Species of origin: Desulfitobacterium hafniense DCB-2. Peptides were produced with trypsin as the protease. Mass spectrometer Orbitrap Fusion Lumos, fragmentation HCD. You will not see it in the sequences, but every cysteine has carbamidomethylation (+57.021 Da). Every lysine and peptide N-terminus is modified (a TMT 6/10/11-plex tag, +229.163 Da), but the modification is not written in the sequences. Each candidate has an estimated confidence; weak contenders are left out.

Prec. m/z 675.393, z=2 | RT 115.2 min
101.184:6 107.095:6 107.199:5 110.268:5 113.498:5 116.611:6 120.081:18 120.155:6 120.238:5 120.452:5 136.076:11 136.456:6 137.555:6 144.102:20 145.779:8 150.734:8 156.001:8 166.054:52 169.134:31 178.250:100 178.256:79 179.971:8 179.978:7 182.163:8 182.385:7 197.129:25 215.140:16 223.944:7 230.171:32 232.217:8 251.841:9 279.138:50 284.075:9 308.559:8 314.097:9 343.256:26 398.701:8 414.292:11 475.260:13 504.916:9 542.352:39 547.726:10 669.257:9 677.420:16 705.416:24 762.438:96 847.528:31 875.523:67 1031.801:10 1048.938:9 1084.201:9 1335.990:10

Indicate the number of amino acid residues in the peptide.
Number of residues: 10.

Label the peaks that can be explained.
166.054 y1 +M(ox); 279.138 y2 +L; 475.260 y4 +PV; 343.256 b1 +L; 414.292 b2 +A; 542.352 b3 +Q; 705.416 b4 +Y; 762.438 b5 +G; 875.523 b6 +L; 215.140 y2-CH4SO; 677.420 a4; 847.528 a6; 136.076 immonium Y; 230.171 intact tag

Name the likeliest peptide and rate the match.
- LAQYGLPVLM(ox) (prob. 0.99)